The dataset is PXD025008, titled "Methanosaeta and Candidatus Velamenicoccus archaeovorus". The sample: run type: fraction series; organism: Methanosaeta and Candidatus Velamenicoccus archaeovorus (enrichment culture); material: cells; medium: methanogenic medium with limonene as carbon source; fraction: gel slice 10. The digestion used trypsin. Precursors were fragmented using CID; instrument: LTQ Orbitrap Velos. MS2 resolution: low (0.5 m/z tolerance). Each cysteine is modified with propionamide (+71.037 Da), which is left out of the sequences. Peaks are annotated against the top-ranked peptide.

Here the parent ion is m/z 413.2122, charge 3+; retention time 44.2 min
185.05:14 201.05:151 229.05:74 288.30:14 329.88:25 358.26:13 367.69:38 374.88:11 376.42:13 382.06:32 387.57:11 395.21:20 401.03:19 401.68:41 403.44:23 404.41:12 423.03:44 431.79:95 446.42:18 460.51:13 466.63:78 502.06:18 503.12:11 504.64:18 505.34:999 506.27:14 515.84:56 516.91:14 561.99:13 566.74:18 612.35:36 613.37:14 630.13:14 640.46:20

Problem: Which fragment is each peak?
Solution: y6++ at 367.69, y7++ +Q at 431.79, y8++ +F at 505.34, b2+ +DL at 229.05, a2+ at 201.05

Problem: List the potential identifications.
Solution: {"DLFQSADWKK": 0.98}

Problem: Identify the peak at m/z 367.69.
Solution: m/z 367.69 = y6++; the last 6 residues (SADWKK), charge 2+.